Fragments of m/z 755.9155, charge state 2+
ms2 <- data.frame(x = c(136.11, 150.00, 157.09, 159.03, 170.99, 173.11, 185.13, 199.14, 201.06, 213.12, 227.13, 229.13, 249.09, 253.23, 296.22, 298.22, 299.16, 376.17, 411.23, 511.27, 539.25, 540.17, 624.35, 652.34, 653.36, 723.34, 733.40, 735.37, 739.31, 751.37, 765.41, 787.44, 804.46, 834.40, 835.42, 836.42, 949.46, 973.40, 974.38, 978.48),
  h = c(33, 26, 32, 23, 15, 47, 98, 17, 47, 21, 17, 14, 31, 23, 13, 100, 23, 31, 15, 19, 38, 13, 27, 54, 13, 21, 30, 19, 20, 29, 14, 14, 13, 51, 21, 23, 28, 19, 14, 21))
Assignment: not identified
Precursor neutral mass: 1509.816 Da

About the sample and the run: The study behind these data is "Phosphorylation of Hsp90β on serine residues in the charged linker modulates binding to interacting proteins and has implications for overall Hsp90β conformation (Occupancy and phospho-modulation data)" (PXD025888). Material from Homo sapiens was analysed. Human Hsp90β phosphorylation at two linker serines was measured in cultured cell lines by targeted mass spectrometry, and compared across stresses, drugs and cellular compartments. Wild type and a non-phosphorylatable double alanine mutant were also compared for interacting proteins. These spectra were measured on Orbitrap Fusion. Fragment tolerance: 0.5 m/z.